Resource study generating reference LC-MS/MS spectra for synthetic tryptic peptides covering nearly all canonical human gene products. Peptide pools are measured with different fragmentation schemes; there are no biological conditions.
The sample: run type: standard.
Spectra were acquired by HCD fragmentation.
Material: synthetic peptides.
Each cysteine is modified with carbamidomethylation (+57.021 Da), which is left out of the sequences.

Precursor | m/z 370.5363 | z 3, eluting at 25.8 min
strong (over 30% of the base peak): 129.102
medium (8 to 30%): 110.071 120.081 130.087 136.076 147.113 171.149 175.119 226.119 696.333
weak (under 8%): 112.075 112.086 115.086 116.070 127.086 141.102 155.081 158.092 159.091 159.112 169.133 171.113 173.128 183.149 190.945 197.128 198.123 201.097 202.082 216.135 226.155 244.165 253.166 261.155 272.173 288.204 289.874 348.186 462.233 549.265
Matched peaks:
147.113 → y1 +K
261.155 → y2 +N
348.186 → y3 +S
462.233 → y4 +N
549.265 → y5 +S
696.333 → y6 +F
129.102 → y1-H2O
130.087 → y1-NH3
272.173 → b5-H2O²⁺
171.149 → a2
120.081 → imm. F
Putative peptide: VVSKFSNSNK
Match probability: 0.99
Modifications: none | Theoretical neutral mass: 1108.5877 Da | Intensity explained: 59% | Precursor neutral mass: 1108.587 Da